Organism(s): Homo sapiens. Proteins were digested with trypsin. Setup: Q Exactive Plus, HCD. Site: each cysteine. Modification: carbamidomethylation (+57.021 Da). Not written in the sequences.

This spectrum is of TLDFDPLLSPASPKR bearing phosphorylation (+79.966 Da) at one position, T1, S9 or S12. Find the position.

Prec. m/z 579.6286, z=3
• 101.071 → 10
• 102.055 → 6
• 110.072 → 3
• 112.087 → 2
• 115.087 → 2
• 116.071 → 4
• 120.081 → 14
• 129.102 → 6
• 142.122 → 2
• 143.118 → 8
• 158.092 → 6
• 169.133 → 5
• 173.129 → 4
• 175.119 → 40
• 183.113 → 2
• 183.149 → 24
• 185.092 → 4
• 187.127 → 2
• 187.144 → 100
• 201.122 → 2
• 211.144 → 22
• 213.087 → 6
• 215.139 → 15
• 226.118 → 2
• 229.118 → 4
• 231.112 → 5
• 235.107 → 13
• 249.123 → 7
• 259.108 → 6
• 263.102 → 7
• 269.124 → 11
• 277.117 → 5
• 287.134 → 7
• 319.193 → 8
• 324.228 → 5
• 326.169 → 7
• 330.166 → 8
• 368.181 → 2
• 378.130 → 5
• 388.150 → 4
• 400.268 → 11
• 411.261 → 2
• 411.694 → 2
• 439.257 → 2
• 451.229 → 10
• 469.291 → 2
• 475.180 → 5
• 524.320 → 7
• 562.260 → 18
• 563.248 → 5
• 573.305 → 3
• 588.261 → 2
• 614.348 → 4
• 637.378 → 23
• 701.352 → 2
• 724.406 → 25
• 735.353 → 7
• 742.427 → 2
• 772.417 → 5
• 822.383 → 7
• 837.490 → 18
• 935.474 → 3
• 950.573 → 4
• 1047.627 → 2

The fragment evidence, y6++ at 368.181 and y6 at 735.353, agrees with S12 but not with S9. It is S12, and not T1, that fits b2 at 215.139, b3 at 330.166 and y7 at 822.383. The modification is on S12: TLDFDPLLSPAS[Phospho]PKR.

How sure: 99%
Matched peaks:
112.087 → Imm-R-NH3
120.081 → Imm-F
158.092 → y1-NH3
173.129 → int LS-CO
175.119 → y1
183.113 → int LS-H2O
183.149 → int PL-CO
185.092 → int SP
187.144 → a2
201.122 → int LS
211.144 → int PL
213.087 → int DP
215.139 → b2
229.118 → int LD
235.107 → int DF-CO
263.102 → int DF
319.193 → y6-H3PO4++
324.228 → int PLL
326.169 → int DPL
330.166 → b3
368.181 → y6++
378.130 → int DFD
400.268 → y3
411.261 → int PLLS
411.694 → y7++
439.257 → int DPLL
469.291 → y4-H3PO4
475.180 → int DFDP
524.320 → y10-H3PO4++
573.305 → y10++
637.378 → y6-H3PO4
724.406 → y7-H3PO4
735.353 → y6
822.383 → y7
837.490 → y8-H3PO4
935.474 → y8
950.573 → y9-H3PO4
1047.627 → y10-H3PO4